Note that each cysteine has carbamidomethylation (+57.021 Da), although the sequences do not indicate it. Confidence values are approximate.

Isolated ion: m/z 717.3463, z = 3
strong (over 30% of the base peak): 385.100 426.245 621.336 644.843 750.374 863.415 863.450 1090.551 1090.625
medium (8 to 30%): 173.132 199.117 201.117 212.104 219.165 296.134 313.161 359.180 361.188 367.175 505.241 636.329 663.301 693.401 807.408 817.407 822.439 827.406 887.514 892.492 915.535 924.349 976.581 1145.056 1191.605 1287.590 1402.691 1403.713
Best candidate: GDDDVFVNPTNLLEFLADR [probable]
Modified residues: none | Calculated monoisotopic mass: 2149.0328 Da | Precursor error: -7.3 ppm | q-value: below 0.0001
Marked peaks: y3 at 361.188, y5 at 621.336, y6 at 750.374, y7 at 863.450, y11 2+ at 644.843, b12 at 1287.590, y6-NH3 2+ at 367.175, y11-NH3 2+ at 636.329, b4-H2O at 385.100

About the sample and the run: Species sampled: Homo sapiens. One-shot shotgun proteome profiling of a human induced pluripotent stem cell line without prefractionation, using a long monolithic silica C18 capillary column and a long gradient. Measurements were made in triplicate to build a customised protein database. Experimental condition: strain: 201B7 induced pluripotent stem cell line (passage 32); material: cell lysate tryptic digest. Protein cleavage by trypsin. The peptides were measured on TripleTOF 5600.